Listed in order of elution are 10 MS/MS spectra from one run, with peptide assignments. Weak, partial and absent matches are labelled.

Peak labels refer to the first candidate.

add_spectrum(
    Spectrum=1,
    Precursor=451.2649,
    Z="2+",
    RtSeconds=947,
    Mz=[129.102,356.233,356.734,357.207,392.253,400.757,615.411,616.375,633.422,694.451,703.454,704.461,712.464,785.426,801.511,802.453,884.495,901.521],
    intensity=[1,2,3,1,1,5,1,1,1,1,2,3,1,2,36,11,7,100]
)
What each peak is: 357.207 b6++, 616.375 y6, 901.521 parent
Match: REVATRAV, very likely, 90%
Modified residues: none; Error: +1.3 ppm; Bonds covered: 2 of 7; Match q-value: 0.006; Taxon: Homo sapiens

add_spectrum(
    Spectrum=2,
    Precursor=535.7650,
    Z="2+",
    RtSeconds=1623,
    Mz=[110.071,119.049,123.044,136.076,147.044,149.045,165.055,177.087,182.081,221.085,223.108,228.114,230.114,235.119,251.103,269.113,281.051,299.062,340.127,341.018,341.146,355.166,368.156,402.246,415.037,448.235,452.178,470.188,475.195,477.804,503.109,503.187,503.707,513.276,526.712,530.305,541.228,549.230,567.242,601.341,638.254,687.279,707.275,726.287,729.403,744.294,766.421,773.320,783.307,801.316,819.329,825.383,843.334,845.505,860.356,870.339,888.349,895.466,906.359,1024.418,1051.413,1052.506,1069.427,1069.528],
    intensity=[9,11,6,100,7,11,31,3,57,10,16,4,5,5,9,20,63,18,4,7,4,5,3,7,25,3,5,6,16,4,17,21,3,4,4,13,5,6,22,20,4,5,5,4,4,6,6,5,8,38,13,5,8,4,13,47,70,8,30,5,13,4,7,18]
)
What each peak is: 402.246 y3, 452.178 b4-H2O, 470.188 b4, 513.276 y4-NH3, 530.305 y4, 541.228 b5, 601.341 y5, 729.403 y6, 825.383 b7
Match: [Gln->pyro-Glu]-QETQAQRQV, very likely, 90%
Modified residues: cyclisation to pyroglutamate on the N-terminus; Error: +0.2 ppm; Bonds covered: 5 of 8; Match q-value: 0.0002; Taxon: Homo sapiens
Looks chimeric with: YSDHPSGGSY/2 at m/z 535.21, with 182.081 y1, 251.103 b2, 269.113 y2, 503.187 b4, 567.242 y6, 744.294 b7, 801.316 b8, 819.329 y8, 888.349 b9, 906.359 y9

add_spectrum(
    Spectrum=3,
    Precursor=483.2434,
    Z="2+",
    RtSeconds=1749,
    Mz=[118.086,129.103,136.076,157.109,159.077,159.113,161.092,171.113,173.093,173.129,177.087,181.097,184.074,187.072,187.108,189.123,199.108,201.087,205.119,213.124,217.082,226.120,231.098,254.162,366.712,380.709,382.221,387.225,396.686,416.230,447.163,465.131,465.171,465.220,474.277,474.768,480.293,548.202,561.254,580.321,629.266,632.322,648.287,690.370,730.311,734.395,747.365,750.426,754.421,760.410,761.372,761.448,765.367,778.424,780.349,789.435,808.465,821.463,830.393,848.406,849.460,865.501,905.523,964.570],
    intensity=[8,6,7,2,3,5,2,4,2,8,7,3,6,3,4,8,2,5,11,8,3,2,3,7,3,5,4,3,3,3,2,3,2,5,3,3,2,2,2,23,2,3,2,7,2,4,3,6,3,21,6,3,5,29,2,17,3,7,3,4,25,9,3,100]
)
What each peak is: 118.086 y1, 173.129 a2, 187.108 y2-H2O, 205.119 y2, 632.322 b6, 747.365 y7-H2O, 761.372 b7, 765.367 y7, 830.393 b8-H2O, 848.406 b8
Match: SLKSESESV, toss-up, 55% / SLSVGSTESV, long shot, 25%
Looks chimeric with: RPQPTPTAV/2 at m/z 483.77, with 189.123 y2, 254.162 b2, 382.221 b3, 387.225 y4, 580.321 b5, 778.424 b7, 849.460 b8

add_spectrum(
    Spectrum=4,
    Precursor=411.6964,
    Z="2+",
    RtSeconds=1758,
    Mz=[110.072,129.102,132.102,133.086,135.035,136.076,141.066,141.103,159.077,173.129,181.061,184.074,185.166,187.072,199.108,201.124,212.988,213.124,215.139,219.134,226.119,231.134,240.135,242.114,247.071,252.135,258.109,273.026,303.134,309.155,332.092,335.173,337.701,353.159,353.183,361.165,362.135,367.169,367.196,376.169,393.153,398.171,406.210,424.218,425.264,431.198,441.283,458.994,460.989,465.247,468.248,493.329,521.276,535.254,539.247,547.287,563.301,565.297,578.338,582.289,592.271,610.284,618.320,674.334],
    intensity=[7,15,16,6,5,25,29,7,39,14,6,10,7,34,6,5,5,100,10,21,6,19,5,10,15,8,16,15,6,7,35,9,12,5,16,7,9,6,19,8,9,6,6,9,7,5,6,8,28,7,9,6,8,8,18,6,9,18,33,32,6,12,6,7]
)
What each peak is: no ion series assigned
Match: no confident match

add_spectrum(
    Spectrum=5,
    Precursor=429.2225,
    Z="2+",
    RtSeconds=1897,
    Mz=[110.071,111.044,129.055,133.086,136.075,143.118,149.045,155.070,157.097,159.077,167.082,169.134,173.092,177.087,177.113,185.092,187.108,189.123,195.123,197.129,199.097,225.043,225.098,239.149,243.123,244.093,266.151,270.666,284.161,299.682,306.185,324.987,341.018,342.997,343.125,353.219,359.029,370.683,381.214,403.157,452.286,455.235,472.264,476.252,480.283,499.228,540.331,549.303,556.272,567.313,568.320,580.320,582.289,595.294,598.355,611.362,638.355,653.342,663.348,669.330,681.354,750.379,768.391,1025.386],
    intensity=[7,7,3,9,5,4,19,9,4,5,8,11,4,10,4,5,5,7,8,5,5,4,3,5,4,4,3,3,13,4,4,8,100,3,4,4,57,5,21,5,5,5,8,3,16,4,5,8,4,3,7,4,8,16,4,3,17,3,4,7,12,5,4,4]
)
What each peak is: 159.077 y2-H2O, 169.134 a2, 177.087 y2, 197.129 b2, 266.151 b3-H2O, 284.161 b3, 353.219 a4, 381.214 b4, 452.286 a5, 480.283 b5, 549.303 b6-H2O, 556.272 y6-H2O, 567.313 b6, 582.289 internal PSPVSN, 663.348 b7-H2O, 681.354 b7, 750.379 b8-H2O, 768.391 b8
Match: VPSPVSNSA, very likely, 95%
Modified residues: none; Error: +1.6 ppm; Bonds covered: 7 of 8; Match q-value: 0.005; Taxon: Homo sapiens

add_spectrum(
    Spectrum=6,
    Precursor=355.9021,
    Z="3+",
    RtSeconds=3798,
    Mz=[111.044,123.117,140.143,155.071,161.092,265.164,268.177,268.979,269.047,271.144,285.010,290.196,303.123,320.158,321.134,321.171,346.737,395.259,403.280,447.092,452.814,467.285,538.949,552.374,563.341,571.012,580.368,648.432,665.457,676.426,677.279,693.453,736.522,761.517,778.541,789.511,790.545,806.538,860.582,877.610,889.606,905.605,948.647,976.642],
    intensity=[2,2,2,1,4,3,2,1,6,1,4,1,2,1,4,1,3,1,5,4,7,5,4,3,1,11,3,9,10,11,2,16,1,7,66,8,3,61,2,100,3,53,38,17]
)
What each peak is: 161.092 y2, 395.259 b7-NH3++, 467.285 b4, 552.374 a5, 563.341 b5-NH3, 580.368 b5, 665.457 a6, 676.426 b6-NH3, 693.453 b6, 778.541 a7, 789.511 b7-NH3, 806.538 b7, 877.610 a8, 905.605 b8, 948.647 a9, 976.642 b9
Match: GPRRLLLVAA, near certain, 99%
Modified residues: none; Error: +2.5 ppm; Bonds covered: 6 of 9; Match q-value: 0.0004; Taxon: Homo sapiens

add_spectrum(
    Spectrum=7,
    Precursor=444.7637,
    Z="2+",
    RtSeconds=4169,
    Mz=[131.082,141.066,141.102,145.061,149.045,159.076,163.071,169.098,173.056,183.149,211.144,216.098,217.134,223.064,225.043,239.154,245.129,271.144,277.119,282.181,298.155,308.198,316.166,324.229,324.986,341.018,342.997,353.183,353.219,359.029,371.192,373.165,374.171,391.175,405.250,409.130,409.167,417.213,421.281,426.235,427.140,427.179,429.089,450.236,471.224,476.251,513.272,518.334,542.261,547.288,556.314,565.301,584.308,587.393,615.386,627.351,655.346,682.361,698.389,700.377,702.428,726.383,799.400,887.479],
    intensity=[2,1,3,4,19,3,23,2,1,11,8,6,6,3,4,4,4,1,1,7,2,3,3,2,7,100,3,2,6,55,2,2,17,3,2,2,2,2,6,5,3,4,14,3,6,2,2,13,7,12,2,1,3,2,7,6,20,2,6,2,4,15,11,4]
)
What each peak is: 159.076 y2-H2O, 183.149 a2, 211.144 b2, 324.229 b3, 353.183 y4-H2O, 371.192 y4, 421.281 b4, 450.236 y5-H2O, 518.334 b5, 547.288 y6-H2O, 565.301 y6, 587.393 a6, 615.386 b6
Match: LPLPPPPSA, very likely, 85%
Modified residues: none; Error: +1.3 ppm; Bonds covered: 5 of 8; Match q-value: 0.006; Taxon: Homo sapiens

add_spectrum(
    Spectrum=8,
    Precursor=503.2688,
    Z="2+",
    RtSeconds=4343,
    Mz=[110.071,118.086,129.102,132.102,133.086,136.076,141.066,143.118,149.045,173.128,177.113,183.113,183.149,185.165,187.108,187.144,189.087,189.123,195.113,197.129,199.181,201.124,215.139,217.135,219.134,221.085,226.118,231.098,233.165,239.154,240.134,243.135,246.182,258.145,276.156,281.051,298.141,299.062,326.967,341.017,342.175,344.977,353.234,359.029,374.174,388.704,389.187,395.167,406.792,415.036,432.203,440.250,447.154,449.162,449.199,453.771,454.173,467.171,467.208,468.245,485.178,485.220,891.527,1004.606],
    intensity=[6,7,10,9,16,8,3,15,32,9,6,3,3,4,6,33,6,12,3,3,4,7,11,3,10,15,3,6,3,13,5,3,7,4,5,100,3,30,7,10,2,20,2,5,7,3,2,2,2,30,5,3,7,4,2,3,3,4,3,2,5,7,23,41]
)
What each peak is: 132.102 y1, 189.123 y2, 240.134 b2-H2O, 258.145 b2, 276.156 y3, 389.187 b3
Match: KEMLEVSGI, toss-up, 60%

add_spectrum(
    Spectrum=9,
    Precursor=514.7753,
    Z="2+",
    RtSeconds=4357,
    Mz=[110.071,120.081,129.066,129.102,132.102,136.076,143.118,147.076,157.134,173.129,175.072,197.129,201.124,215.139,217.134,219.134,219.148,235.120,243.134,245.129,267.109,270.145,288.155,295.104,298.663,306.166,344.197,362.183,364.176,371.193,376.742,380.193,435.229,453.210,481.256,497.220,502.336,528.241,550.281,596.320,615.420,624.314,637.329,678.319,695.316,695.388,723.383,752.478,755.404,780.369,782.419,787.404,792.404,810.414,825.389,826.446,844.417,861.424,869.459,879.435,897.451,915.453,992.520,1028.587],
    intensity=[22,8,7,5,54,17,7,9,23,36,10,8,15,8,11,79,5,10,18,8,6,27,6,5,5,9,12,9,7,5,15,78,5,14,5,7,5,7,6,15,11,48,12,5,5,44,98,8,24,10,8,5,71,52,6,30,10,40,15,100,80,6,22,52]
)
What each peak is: 110.071 imm(H), 120.081 imm(F), 132.102 y1, 147.076 internal SS-CO, 175.072 internal SS, 201.124 y2-H2O, 215.139 a2, 217.134 internal PF-CO, 219.134 y2, 235.120 internal HP, 243.134 b2, 245.129 internal PF, 267.109 internal EH, 288.155 y3-H2O, 306.166 y3, 344.197 internal PFV, 362.183 b3-H2O, 380.193 b3, 481.256 internal HPFV, 596.320 a5, 624.314 b5, 695.388 a6, 723.383 b6, 782.419 a7, 792.404 b7-H2O, 810.414 b7, 879.435 b8-H2O, 897.451 b8, 915.453 y8
Match: LEHPFVSSI, near certain, 99%
Modified residues: none; Error: +2.1 ppm; Bonds covered: 7 of 8; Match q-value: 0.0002; Taxon: Homo sapiens

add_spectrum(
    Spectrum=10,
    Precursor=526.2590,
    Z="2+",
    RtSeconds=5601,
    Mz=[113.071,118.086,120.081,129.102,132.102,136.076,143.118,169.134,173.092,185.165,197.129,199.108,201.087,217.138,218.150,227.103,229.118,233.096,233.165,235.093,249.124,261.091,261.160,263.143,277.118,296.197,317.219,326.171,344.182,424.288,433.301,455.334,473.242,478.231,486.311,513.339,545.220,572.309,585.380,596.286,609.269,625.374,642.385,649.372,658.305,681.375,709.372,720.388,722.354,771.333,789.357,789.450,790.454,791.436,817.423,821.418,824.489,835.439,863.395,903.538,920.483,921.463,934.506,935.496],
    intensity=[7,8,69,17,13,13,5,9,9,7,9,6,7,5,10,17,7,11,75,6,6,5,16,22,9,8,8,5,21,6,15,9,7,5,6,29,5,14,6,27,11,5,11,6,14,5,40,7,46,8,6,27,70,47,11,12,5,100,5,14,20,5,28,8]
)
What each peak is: 132.102 y1, 233.096 a2, 261.091 b2, 720.388 y6, 791.436 y7, 863.395 b7
Match: MEAMRIMGI, very likely, 90%
Modified residues: none; Error: +1.0 ppm; Bonds covered: 4 of 8; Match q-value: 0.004; Taxon: Homo sapiens
Looks chimeric with: GEYKMILVV/2 at m/z 526.30, with 118.086 y1, 478.231 b4, 609.269 b5, 722.354 b6, 835.439 b7, 934.506 b8

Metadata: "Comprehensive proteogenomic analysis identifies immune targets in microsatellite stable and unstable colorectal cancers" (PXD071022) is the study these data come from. Sample species: Homo sapiens. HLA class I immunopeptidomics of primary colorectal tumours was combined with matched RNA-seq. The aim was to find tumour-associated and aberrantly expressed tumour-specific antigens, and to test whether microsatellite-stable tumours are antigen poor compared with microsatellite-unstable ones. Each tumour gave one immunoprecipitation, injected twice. Sample details: material: primary tumor tissue (large intestine); clinical group: mucinous adenocarcinoma; extract: HLA class I peptides (W6/32 immunoprecipitation). Digestion: none; peptides measured without protease treatment. The instrument used was Orbitrap Ascend.